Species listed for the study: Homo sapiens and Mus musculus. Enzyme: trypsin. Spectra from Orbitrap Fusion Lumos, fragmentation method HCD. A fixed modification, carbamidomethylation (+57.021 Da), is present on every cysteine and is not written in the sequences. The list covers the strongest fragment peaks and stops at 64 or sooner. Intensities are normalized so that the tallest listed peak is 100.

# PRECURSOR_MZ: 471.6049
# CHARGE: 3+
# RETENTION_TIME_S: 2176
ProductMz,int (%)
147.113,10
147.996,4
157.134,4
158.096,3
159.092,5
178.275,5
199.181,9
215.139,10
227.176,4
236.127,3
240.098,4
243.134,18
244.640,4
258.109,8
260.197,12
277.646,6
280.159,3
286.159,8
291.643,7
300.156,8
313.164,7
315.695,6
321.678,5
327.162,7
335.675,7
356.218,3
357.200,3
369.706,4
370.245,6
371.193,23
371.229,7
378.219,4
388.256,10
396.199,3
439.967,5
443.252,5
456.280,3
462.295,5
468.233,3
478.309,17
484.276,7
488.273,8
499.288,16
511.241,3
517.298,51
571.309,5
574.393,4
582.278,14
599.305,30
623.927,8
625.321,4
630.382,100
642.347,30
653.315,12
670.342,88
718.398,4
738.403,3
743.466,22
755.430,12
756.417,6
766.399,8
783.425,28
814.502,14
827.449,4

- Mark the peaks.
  {"630.382": "y5", "670.342": "b6", "517.298": "y4", "642.347": "a6", "599.305": "b5", "783.425": "b7", "371.193": "int. IEQ", "743.466": "y6", "243.134": "int. IE", "499.288": "y4-H2O", "582.278": "b5-NH3", "814.502": "y7", "260.197": "y2", "755.430": "a7", "653.315": "b6-NH3", "215.139": "int. IE-CO", "388.256": "y3", "147.113": "y1", "199.181": "int. LI-CO", "300.156": "b5^2", "258.109": "int. EQ", "766.399": "b7-NH3", "291.643": "b5-NH3^2", "484.276": "int. LIEQ", "371.229": "y3-NH3", "327.162": "b6-NH3^2", "335.675": "b6^2", "370.245": "y3-H2O", "315.695": "y5^2", "159.092": "W immonium", "571.309": "a5", "240.098": "int. EQ-H2O", "227.176": "int. LI", "236.127": "b4^2", "356.218": "int. LIE"}

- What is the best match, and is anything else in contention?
  WRGAQALIEQIK, probability 99%

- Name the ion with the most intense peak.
  The ion observed at m/z 630.382 is y5. It represents the last 5 residues (IEQIK), charge 1+.